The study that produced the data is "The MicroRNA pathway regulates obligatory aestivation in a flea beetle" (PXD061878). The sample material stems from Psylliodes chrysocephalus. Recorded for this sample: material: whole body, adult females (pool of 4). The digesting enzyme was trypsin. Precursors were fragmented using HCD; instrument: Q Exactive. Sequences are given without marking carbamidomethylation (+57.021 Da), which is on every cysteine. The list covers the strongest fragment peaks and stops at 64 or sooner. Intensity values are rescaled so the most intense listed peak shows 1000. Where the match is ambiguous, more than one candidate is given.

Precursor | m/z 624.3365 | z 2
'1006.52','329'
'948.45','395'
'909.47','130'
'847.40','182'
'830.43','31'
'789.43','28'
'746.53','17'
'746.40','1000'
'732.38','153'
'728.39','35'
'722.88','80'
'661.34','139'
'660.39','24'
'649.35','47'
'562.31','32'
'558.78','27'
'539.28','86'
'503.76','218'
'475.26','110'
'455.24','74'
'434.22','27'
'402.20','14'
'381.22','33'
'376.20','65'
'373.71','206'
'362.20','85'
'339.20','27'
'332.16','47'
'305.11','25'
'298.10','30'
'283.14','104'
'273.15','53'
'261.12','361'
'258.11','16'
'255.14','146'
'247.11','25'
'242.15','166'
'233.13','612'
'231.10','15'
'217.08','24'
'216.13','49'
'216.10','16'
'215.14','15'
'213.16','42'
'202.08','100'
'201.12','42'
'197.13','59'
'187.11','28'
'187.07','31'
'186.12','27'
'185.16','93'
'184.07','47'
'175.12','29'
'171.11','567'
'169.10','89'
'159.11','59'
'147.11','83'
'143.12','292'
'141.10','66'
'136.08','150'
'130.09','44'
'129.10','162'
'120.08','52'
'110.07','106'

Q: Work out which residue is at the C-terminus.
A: Lysine (K).

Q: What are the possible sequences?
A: GLAPYPSSISQK
ID confidence: 0.99
Could also be: n/a

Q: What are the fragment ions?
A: 129.10 [y1-H2O], 130.09 [y1-NH3], 136.08 [Imm-Y], 141.10 [internal-AP-CO], 143.12 [a2], 147.11 [y1], 169.10 [internal-AP], 171.11 [b2], 201.12 [internal-SI], 216.10 [internal-SQ], 233.13 [internal-PY-CO], 242.15 [b3], 261.12 [internal-PY], 332.16 [internal-APY], 339.20 [b4], 362.20 [y3], 373.71 [y7++], 455.24 [y8++], 503.76 [y9++], 539.28 [y10++], 562.31 [y5], 649.35 [y6], 728.39 [y7-H2O], 746.40 [y7], 909.47 [y8], 1006.52 [y9]
Likely co-fragmented peptide: GGSVTDAWVNSR [z=2] - 175.12 [y1], 202.08 [b3], 376.20 [y3], 402.20 [b5], 475.26 [y4], 661.34 [y5], 732.38 [y6], 847.40 [y7], 948.45 [y8]